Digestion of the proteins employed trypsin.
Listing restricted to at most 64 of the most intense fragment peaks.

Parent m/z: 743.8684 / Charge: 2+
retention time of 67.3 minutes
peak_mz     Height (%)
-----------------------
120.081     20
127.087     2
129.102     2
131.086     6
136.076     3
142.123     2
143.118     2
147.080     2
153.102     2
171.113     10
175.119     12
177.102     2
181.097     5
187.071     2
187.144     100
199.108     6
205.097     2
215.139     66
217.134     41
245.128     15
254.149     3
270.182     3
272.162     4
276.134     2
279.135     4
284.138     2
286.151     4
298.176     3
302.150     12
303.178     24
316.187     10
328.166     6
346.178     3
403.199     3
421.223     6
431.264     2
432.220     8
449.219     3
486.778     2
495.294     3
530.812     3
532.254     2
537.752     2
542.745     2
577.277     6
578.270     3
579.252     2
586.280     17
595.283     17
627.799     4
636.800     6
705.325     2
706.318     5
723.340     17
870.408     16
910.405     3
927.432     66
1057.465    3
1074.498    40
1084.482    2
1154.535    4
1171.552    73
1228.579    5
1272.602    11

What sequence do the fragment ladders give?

A neutral mass of 1485.722 Da follows from the precursor at m/z 743.8684 with charge 2+.

y series, reading in from the C-terminus, initial value water plus a proton (19.018):
y1 175.119: +156.101 = R
y2 303.178: +128.059 = Q
y3 432.220: +129.042 = E
y4 595.283: +163.063 = Y
y5 723.340: +128.057 = Q
y6 870.408: +147.068 = F
y7 927.432: +57.024 = G
y8 1074.498: +147.066 = F
y9 1171.552: +97.054 = P
y10 1272.602: +101.050 = T
Last y ion to MH+: 214.13 = a mass that would fit L/I + T

Series: b; read from: N-terminus; start: a proton (1.007):
b2 215.139: +214.132 = a mass that would fit L/I + T
b3 316.187: +101.048 = T

The steps fix {214.132}TPFGFQYEQR, where a mass stands for residues that they leave open.

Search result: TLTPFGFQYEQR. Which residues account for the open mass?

- TL: calculated 214.132, observed 214.132
Peptide mass: 1485.725 Da (calculated).

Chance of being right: 99%
Annotated peaks: y1 (175.119), y2 (303.178), y3 (432.220), y4 (595.283), y5 (723.340), y6 (870.408), y7 (927.432), y8 (1074.498), y8^2+ (537.752), y9 (1171.552), y9^2+ (586.280), y10 (1272.602), y10^2+ (636.800), b2 (215.139), b3 (316.187), y2-NH3 (286.151), y4-H2O (577.277), y5-H2O (705.325), y5-NH3 (706.318), y7-NH3 (910.405), y8-NH3 (1057.465), y9-NH3 (1154.535), y10-H2O^2+ (627.799), b3-H2O (298.176), a2 (187.144), TP-CO internal (171.113), FG-CO internal (177.102), TP-H2O internal (181.097), TP internal (199.108), FG internal (205.097), PF-CO internal (217.134), PF internal (245.128), FQ internal (276.134), PFG internal (302.150), TPF-H2O internal (328.166), TPF internal (346.178), TPFG internal (403.199), PFGF internal (449.219), Imm-F (120.081), Imm-Y (136.076)